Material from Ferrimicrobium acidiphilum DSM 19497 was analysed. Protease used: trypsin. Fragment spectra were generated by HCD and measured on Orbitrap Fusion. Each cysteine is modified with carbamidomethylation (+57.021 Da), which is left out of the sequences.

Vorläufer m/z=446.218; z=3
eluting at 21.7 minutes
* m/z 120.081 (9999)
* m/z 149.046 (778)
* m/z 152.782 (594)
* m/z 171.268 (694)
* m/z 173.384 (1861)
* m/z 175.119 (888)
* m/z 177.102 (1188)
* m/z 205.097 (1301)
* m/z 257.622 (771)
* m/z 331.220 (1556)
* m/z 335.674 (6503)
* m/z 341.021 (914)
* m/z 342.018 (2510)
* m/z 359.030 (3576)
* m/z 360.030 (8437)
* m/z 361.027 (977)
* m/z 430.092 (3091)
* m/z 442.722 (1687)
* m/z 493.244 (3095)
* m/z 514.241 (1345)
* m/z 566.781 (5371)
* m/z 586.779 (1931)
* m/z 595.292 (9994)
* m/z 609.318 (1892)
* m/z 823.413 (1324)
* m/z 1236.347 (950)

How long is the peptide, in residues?
It contains 11 residues.

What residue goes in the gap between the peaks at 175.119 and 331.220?
The gap is 156.101, which matches arginine (R), residue mass 156.101.

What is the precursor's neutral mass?
It comes to 1335.632 Da, via (m/z − 1.00728) × 3.

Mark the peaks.
- y1 +R, 175.119
- y2 +R, 331.220
- y5^2 +HSD, 335.674
- y7^2 +VD, 442.722
- y8^2 +T, 493.244
- y9^2 +F, 566.781
- y10^2 +G, 595.292
- b2 +FG, 205.097
- y10-NH3^2, 586.779
- a2, 177.102
- imm F, 120.081

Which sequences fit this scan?
  FGFTVDHSDRR, 0.99

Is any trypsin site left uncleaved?
Yes, 1; the enzyme did not cut after R10.

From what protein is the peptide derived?
Mycothiol synthase (mshD3, A0A0D8FUG1), residues 286 to 296.